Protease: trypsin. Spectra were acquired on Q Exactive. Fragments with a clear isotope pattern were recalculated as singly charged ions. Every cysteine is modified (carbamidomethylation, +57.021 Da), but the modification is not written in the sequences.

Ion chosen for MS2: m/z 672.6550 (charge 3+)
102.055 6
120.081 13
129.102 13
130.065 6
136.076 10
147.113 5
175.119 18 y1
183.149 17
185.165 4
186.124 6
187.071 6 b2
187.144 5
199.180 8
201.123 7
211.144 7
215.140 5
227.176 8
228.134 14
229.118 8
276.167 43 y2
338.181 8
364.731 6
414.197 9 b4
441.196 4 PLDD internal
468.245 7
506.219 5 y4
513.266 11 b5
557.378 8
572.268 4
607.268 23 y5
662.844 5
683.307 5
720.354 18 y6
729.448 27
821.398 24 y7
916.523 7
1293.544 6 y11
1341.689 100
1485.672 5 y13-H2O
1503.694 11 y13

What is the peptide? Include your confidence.
#1 ADLNVPLDDNQTITDDTR (0.99)

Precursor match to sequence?
Calculation gives m/z 672.6554, hence an error of -0.6 ppm.

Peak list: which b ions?
b2, b4 and b5.